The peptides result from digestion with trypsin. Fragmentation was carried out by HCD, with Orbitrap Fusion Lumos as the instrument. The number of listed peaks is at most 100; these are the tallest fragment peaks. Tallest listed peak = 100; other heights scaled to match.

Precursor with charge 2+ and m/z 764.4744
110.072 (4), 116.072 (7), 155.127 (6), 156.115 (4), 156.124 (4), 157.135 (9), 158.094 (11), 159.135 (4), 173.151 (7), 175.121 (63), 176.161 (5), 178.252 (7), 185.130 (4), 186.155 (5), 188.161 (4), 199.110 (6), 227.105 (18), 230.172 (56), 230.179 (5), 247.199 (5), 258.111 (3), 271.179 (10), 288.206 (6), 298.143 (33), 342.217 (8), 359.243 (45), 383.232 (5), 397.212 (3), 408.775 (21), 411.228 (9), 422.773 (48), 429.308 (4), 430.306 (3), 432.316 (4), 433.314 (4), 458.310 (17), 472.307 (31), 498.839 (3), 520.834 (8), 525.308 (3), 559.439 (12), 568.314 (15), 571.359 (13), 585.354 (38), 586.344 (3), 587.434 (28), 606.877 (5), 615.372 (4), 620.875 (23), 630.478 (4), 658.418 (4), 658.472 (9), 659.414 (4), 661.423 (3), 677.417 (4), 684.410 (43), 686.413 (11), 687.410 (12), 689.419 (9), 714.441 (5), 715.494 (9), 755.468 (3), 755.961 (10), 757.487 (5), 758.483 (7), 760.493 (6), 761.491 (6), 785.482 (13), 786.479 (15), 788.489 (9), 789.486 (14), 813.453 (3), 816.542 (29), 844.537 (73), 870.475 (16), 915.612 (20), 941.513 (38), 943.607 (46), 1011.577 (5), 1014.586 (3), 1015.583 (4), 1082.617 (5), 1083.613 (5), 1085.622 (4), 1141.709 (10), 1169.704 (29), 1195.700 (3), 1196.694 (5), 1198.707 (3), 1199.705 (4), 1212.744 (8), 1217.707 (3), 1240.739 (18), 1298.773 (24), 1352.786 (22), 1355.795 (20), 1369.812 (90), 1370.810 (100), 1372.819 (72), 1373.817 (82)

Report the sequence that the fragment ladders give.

The neutral mass of the precursor (m/z 764.4744, 2+) is 1526.934 Da.

y series from the C-terminal end, starting value H2O + H+ (19.018):
y1 175.121: +156.103 = R
y2 288.206: +113.085 = L/I
y3 359.243: +71.037 = A
y? 684.410: +325.167 = residues not identified by this step
y? 813.453: +129.043 = E
y? 870.475: +57.022 = G
y? 941.513: +71.038 = A
Taking the last y ion from MH+ leaves 586.43 = K(+229.16) with the terminal +229.16

b series, read from the N-terminus, beginning at a proton (1.007):
b1 587.434: +586.427 = K(+229.16) with the terminal +229.16
b2 658.472: +71.038 = A
b3 715.494: +57.022 = G
b4 844.537: +129.043 = E
b5 943.607: +99.070 = V
b7 1169.704: +226.097 = a gap consistent with E + P
b8 1240.739: +71.035 = A
The last b ion falls 269.19 short of MH+ minus water, which corresponds to a gap consistent with L/I + R

The steps fix [TMT6plex]-K[TMT6plex]AGEV[gap 226.097]ALR, where a mass stands for residues that they leave open. L is written for L/I.

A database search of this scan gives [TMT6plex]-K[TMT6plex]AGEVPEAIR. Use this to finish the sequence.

PE weighs 226.095, for the gap of 226.097.
Whole peptide: calculated 1526.919 Da, measured 1526.934.

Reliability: high, 99%
Peak identities:
158.094	y1-NH3
175.121	y1
230.172	intact tag
258.111	int. AGE
271.179	y2-NH3
288.206	y2
298.143	int. PEA
342.217	y3-NH3
359.243	y3
397.212	int. VPEA
411.228	int. PEAI
472.307	b5++
520.834	b6++
559.439	a1
568.314	y5-NH3
585.354	b7++
587.434	b1
620.875	b8++
630.478	a2
658.472	b2
677.417	b9++
684.410	y6
715.494	b3
755.468	precursor-H2O++
755.961	precursor-NH3++
813.453	y7
816.542	a4
844.537	b4
870.475	y8
915.612	a5
941.513	y9
943.607	b5
1141.709	a7
1169.704	b7
1212.744	a8
1240.739	b8